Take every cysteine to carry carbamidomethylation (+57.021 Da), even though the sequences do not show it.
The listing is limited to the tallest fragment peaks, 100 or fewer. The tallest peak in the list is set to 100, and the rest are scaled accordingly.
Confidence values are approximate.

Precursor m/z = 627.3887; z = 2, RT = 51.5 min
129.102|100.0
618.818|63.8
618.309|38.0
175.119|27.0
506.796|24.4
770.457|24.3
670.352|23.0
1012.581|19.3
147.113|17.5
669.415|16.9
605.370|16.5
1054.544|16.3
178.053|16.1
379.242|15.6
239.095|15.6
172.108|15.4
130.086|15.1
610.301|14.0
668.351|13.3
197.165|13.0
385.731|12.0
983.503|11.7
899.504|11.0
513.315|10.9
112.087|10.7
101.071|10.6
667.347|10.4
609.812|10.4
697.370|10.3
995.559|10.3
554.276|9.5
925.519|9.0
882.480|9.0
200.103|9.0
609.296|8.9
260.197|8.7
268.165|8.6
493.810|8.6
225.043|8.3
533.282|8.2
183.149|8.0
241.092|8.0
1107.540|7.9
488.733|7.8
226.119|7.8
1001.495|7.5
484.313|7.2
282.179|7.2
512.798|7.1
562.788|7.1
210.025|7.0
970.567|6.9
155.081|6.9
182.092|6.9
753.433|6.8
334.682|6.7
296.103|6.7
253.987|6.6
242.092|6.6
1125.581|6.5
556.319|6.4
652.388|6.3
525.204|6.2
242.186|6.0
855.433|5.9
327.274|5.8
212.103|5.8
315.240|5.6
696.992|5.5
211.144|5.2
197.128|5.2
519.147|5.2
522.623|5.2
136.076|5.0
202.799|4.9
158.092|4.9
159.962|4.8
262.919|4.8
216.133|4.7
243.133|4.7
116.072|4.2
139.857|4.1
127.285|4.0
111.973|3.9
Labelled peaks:
| m/z | ion |
|---|---|
| 112.087 | imm(R-NH3) |
| 158.092 | y1-NH3 |
| 175.119 | y1 |
| 242.186 | b2 |
| 327.274 | a3 |
| 385.731 | y7(2+) |
| 484.313 | b4 |
| 506.796 | y9(2+) |
| 652.388 | y6-NH3 |
| 669.415 | y6 |
| 753.433 | y7-NH3 |
| 770.457 | y7 |
| 882.480 | y8-NH3 |
| 899.504 | y8 |
| 995.559 | y9-NH3 |
| 1012.581 | y9 |
Candidate: KIIETPGIRAR
Posterior probability: 0.99
PTMs: none
Molecular formula: C55H100N18O15
Monoisotopic mass: 1252.7616 Da
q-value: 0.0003
Residues the ladder does not order: K1-I2, P6-A10

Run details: Species in the dataset: Homo sapiens and Mus musculus. Protein cleavage by trypsin. The mass spectrometer was Q Exactive.